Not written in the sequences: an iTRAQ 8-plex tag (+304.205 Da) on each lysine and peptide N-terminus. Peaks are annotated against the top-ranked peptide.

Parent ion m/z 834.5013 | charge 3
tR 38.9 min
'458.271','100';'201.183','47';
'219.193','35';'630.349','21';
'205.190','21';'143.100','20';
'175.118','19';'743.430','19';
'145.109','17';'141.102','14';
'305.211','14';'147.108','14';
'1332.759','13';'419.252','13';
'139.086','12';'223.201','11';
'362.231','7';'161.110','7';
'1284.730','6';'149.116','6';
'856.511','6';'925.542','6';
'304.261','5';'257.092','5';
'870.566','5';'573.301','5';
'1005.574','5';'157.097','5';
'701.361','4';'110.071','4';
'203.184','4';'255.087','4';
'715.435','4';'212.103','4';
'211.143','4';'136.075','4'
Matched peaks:
458.27 y(4)
630.35 b(4)
175.12 y(1)
743.43 b(5)
305.21 intact tag
1332.76 y(9)
419.25 b(2)
362.23 b(1)
1284.73 b(10)
856.51 b(6)
925.54 b(7)-18
573.30 y(5)
1005.57 y(6)
715.44 a(5)
212.10 internal PN
Top candidate: GGPNIISLIDIVKDPVSR
Confidence: 50%
Lower-ranked matches: GGPNIISLLDIVKDPVSR, 50%
The sequence fits with Ile and with Leu.
Observed mass: 2500.482 Da

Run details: Sample origin: Acanthochromis polyacanthus. Recorded for this sample: material: whole brain; time: juvenile, 5 weeks old; extract: protein, tryptic peptides, SCX fractionated; mixed channels: control and elevated CO2 (short-term, long-term, inter-generational) for sensitive and tolerant parental phenotypes. Proteolysis: trypsin. Acquired on Q Exactive HF.